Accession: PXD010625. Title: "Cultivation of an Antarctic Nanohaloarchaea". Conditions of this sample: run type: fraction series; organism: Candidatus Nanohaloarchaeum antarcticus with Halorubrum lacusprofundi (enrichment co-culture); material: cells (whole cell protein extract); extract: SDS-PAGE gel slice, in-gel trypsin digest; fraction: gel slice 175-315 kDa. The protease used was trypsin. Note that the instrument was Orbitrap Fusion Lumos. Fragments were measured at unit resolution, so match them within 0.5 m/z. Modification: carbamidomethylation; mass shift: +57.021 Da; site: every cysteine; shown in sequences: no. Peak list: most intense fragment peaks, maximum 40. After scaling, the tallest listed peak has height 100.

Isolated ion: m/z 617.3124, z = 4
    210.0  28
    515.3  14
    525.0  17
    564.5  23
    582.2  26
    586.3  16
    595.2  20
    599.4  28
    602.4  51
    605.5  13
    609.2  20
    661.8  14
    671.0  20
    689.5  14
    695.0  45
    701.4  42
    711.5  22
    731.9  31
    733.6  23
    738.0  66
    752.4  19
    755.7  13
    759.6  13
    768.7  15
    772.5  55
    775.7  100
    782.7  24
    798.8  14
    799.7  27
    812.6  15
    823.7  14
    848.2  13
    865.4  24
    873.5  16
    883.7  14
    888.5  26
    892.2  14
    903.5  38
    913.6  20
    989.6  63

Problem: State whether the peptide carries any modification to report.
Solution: No modification to report.

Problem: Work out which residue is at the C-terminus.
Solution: K = lysine.

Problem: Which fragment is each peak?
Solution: {"515.3": "y4", "602.4": "y5", "701.4": "y6", "772.5": "y7", "903.5": "y8", "759.6": "y14^2", "823.7": "y15^2", "892.2": "y16^2", "595.2": "y16^3", "695.0": "y19^3", "738.0": "y20^3", "775.7": "y21^3", "782.7": "b15^2", "848.2": "b16^2", "883.7": "b17^2", "989.6": "b10-NH3"}

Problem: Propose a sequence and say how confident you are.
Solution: AALEAIDHKGDDLDVMAVSDRPK (confidence 0.99)

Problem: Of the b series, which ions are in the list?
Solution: b15, b16 and b17.

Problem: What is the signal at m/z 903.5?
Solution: The peak at m/z 903.5 comes from y8, that is, the last 8 residues (MAVSDRPK), charge 1+.

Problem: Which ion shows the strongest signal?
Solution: m/z 775.7, ion y21^3, the last 21 residues (LEAIDHKGDDLDVMAVSDRPK), charge 3+.